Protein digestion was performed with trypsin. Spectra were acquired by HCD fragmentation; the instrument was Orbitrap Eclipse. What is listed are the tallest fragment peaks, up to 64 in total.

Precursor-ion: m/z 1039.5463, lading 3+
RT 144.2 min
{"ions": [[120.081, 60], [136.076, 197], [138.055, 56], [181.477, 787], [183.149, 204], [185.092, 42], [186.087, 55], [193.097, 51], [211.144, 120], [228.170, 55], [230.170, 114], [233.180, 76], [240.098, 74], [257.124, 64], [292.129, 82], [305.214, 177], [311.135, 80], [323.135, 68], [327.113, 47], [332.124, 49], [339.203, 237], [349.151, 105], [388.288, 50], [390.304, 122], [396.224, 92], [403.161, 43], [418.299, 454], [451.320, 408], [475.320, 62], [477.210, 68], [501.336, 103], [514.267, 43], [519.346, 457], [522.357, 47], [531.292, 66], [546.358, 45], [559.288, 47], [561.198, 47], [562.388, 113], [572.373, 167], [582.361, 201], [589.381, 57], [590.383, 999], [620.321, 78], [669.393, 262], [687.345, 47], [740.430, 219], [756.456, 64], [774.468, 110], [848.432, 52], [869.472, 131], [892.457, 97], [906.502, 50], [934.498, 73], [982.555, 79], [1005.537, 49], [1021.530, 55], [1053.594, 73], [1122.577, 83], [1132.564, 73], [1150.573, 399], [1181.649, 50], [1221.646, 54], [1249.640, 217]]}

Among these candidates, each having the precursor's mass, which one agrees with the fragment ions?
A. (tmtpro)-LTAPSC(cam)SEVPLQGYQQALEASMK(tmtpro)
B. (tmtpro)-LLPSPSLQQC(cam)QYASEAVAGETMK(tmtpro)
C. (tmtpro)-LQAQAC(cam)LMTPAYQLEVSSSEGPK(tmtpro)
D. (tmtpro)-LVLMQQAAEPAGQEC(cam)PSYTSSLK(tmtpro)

A fits best.

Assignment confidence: 99%
Explained peaks:
b_3: 590.383
b_2: 519.346
b_1: 418.299
y_1: 451.320
b_8: 1150.573
y_3: 669.393
internal PLQ: 339.203
y_4: 740.430
b_9: 1249.640
internal PL-CO: 183.149
y_2: 582.361
Imm-Y: 136.076
cleaved tag: 305.214
b_3-H2O: 572.373
y_5: 869.472
a_1: 390.304
internal PL: 211.144
a_3: 562.388
b_5: 774.468
internal QGY: 349.151
b_2-H2O: 501.336
internal PLQG: 396.224
a_8: 1122.577
internal YQ: 292.129
y_6: 982.555
b_8-H2O: 1132.564
y_7: 1053.594
b_6: 934.498
internal QGYQ: 477.210
internal QQ: 257.124
b_5-H2O: 756.456
b_7: 1021.530
internal QG: 186.087
a_9: 1221.646
a_6: 906.502
y_8: 1181.649
internal PLQGY: 559.288
internal PLQGYQ: 687.345
internal PSC(cam)SE: 561.198
internal PS: 185.092